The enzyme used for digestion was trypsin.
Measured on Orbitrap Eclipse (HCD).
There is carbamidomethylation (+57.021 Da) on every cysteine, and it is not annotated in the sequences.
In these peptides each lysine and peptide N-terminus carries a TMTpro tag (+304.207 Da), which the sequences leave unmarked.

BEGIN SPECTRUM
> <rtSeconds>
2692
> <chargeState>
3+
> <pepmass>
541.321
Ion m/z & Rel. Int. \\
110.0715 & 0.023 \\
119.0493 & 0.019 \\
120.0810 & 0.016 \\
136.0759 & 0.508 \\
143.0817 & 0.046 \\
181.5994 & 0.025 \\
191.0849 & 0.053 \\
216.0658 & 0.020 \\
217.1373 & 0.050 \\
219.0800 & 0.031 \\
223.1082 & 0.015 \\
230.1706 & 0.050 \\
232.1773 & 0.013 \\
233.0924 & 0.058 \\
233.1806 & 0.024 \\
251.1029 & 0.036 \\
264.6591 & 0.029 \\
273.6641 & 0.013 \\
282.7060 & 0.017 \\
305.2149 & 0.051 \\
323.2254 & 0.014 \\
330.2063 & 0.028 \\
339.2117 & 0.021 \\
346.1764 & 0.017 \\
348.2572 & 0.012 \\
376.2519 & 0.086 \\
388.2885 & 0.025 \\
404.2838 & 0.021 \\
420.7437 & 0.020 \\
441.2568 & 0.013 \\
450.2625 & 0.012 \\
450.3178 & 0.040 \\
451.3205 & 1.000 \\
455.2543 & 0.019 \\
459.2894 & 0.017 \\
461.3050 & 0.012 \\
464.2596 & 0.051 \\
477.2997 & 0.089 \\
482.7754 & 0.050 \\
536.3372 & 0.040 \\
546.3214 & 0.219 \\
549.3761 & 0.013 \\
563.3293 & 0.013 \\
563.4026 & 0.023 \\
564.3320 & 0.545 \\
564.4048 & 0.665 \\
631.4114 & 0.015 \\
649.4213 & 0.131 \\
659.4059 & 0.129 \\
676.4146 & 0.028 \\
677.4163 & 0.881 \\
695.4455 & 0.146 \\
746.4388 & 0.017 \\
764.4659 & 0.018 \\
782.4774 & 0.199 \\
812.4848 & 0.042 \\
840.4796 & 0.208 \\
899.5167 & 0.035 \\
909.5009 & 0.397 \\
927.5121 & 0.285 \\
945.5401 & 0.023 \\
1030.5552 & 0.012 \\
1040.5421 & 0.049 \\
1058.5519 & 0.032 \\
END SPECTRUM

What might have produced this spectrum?
ATSLYSMIK - 99%

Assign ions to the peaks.
136.0759 = immonium Y | 191.0849 = int SM-28 | 219.0800 = int SM | 223.1082 = int YS-28 | 233.0924 = int YS-18 | 251.1029 = int YS | 282.7060 = y2(2+) | 305.2149 = intact tag | 348.2572 = a1 | 376.2519 = b1 | 451.3205 = y1 | 459.2894 = b2-18 | 477.2997 = b2 | 536.3372 = a3 | 546.3214 = b3-18 | 564.3320 = b3 | 564.4048 = y2 | 649.4213 = a4 | 659.4059 = b4-18 | 677.4163 = b4 | 695.4455 = y3 | 764.4659 = y4-18 | 782.4774 = y4 | 812.4848 = a5 | 840.4796 = b5 | 899.5167 = a6 | 909.5009 = b6-18 | 927.5121 = b6 | 945.5401 = y5 | 1030.5552 = a7 | 1040.5421 = b7-18 | 1058.5519 = b7

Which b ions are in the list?
b1, b2, b3, b4, b5, b6 and b7.